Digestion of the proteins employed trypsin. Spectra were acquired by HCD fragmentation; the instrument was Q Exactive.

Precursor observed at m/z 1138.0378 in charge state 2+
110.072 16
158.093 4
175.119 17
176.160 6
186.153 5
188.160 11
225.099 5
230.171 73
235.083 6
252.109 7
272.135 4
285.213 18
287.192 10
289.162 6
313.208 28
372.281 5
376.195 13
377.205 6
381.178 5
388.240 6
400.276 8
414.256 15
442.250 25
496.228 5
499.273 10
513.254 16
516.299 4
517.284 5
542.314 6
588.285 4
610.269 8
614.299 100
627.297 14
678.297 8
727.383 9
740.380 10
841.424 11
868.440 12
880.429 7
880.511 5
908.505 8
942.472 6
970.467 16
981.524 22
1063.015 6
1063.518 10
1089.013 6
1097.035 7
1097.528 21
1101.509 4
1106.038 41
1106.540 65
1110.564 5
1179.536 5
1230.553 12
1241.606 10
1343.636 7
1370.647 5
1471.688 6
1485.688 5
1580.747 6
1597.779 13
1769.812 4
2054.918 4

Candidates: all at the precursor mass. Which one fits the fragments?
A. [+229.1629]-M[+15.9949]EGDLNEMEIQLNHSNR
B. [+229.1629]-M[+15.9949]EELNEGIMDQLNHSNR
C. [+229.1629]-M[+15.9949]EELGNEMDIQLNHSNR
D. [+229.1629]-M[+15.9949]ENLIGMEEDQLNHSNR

[+229.1629]-M[+15.9949]EGDLNEMEIQLNHSNR, candidate A.

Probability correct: 99%
Peaks accounted for: 110.072 is Imm-H, 158.093 is y1-NH3, 175.119 is y1, 230.171 is tag ion, 272.135 is y2-NH3, 289.162 is y2, 376.195 is y3, 377.205 is b1, 442.250 is b2-CH4SO, 496.228 is y4-NH3, 499.273 is b3-CH4SO, 513.254 is y4, 610.269 is y5-NH3, 614.299 is b4-CH4SO, 627.297 is y5, 678.297 is b4, 727.383 is b5-CH4SO, 740.380 is y6, 841.424 is b6-CH4SO, 868.440 is y7, 970.467 is b7-CH4SO, 981.524 is y8, 1101.509 is b8-CH4SO, 1106.038 is precursor-CH4SO 2+, 1106.540 is precursor-CH4SO 2+ M+1, 1110.564 is y9, 1230.553 is b9-CH4SO, 1241.606 is y10, 1343.636 is b10-CH4SO, 1370.647 is y11, 1471.688 is b11-CH4SO, 1580.747 is y13-NH3, 1597.779 is y13, 1769.812 is y15